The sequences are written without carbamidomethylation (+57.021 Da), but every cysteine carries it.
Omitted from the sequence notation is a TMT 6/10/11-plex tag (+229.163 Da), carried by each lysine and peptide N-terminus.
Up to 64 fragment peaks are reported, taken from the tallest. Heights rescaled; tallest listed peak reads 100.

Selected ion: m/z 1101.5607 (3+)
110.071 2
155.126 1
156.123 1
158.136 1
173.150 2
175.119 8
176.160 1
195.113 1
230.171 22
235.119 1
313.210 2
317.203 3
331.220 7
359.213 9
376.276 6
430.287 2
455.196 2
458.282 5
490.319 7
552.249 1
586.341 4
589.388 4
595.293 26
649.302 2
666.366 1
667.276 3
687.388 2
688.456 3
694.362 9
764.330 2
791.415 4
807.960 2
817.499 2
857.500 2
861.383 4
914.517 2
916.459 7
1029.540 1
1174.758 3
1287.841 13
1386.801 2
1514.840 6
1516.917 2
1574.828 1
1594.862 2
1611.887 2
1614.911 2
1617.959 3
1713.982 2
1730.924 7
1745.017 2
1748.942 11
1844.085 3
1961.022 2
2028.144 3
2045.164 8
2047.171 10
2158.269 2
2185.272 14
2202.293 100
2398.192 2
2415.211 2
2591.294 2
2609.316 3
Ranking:
1. SYDVPPPPMEPDHPFYSNISKDRR (0.90)
Molecular formula: C143[13C]8H226N36[15N]2O43S
Theoretical neutral mass: 3301.6596 Da
Error: +0.2 ppm
Share of listed intensity explained: 35%
Bonds covered: 11 of 23
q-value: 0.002
Measured neutral mass: 3301.660 Da
Fragment annotation:
175.12  y1
331.22  y2
1514.84  y10
1611.89  y11
1748.94  y12
1961.02  y14
2415.21  y18
2609.32  y20
317.20  b1
595.29  b3
694.36  b4
791.42  b5
313.21  y2-H2O
1594.86  y11-NH3
1730.92  y12-H2O
2398.19  y18-NH3
2591.29  y20-H2O
666.37  a4
455.20  PPME internal
552.25  PPPME internal
649.30  PPPPME internal
667.28  PPMEPD internal
110.07  imm H
230.17  whole tag

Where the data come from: This one is from Homo sapiens. Sample conditions: strain: iPSC line with NKX2-1 GFP and SFTPC tdTomato reporters; material: iPSC-derived alveolar epithelial type 2 cells; genotype: doxycycline-inducible KRAS G12D in AAVS1; extract: whole proteome; tmt mix: doxycycline vs vehicle. Protein digestion was performed with trypsin. The instrument was Q Exactive HF-X. These are deconvoluted peaks, so an ion of higher charge, the precursor included, can appear at its 1+ m/z.